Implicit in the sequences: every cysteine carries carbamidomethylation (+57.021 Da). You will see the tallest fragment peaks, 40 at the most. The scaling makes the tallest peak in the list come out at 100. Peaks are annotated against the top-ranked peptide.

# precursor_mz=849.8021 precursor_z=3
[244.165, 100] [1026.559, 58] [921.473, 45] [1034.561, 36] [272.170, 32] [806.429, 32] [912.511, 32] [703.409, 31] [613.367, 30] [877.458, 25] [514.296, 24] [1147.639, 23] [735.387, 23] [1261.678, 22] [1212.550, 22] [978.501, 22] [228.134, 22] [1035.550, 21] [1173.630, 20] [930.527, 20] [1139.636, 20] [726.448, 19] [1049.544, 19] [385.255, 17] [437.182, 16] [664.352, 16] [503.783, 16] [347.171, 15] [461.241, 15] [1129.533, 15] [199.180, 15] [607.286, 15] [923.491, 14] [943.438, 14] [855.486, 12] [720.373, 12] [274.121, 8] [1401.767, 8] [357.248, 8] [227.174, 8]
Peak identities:
y2	244.165
b8	921.473
b9	1034.561
y6	703.409
b10	1147.639
b11	1261.678
y10	1173.630
y8	930.527
FQA internal	347.171
b8²⁺	461.241
a2	199.180
y3	357.248
b2	227.174
Top candidate: ILDLSHNQILNIDQNIFQAIPK
Conf.: high, 90%
Also possible: none
Formula: C115H187N31O34
Precursor mass error: -0.5 ppm
Explained intensity: 39%
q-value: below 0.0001
Neutral mass: 2546.384 Da
Residues whose order the peaks leave open: D3-Q8, D13-Q14, N15-I16, F17-A19, P21-K22
Further peaks fit a co-eluting peptide: LCYVALDFEQEMATAAASTSLEK [z=3] - b2 274.121, b3 437.182, b5 607.286, y6 664.352, b6 720.373, y7 735.387, y9 877.458, y10 978.501, y11 1049.544

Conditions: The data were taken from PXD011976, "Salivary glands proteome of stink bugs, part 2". The analysed material came from Nezara viridula. The sample: material: salivary glands; sex and stage: mature female; extract: soluble protein extract, trypsin digest. The sample was digested using trypsin. Acquisition instrument: Q Exactive Plus.